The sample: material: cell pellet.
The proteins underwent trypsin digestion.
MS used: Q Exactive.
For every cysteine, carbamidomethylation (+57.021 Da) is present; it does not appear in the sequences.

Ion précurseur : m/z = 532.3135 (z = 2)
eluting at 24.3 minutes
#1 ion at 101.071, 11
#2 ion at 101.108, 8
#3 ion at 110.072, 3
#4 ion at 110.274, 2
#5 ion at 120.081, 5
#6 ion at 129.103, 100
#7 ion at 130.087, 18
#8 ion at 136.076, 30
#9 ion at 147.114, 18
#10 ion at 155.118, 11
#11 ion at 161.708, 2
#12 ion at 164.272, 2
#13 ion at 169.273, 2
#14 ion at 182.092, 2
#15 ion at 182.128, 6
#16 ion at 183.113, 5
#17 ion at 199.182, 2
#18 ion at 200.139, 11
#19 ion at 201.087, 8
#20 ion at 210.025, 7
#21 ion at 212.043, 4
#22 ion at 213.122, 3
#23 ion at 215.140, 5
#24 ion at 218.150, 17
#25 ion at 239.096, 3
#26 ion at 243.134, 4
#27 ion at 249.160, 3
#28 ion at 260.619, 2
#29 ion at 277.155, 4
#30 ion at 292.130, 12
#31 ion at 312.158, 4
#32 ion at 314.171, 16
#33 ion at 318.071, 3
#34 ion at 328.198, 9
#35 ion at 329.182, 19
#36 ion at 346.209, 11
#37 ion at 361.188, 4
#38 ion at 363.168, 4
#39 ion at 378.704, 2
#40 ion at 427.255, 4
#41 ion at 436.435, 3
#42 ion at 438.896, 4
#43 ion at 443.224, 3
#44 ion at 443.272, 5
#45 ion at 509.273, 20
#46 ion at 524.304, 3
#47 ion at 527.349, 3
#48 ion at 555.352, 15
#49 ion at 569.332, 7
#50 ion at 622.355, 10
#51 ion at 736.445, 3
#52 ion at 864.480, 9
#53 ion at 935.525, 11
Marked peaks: y1 147.11 | y2 218.15 | y3 346.21 | y4 509.27 | y5 622.36 | y7 864.48 | y8 935.53 | b2 200.14 | b3 329.18 | b5 555.35 | y1-H2O 129.10 | y1-NH3 130.09 | y3-H2O 328.20 | b2-H2O 182.13 | b2-NH3 183.11 | b3-NH3 312.16 | b4-NH3++ 213.12 | a1 101.11 | int(AE) 201.09 | int(EI-CO) 215.14 | int(EI) 243.13 | int(LY-CO) 249.16 | int(LY) 277.16 | int(YQ) 292.13 | int(AEI) 314.17 | int(YQA) 363.17 | int(AEIL) 427.26 | imm Q 101.07 | imm Y 136.08
Proposed sequence: KAEILYQAK - near certain
PTMs: none
Explained intensity: 82%
Bond coverage: 8 of 8
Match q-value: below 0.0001
From protein: Polyphenol oxidase family protein (FUT82_12865, A0A0B7GXG0)
Measured neutral mass: 1062.612 Da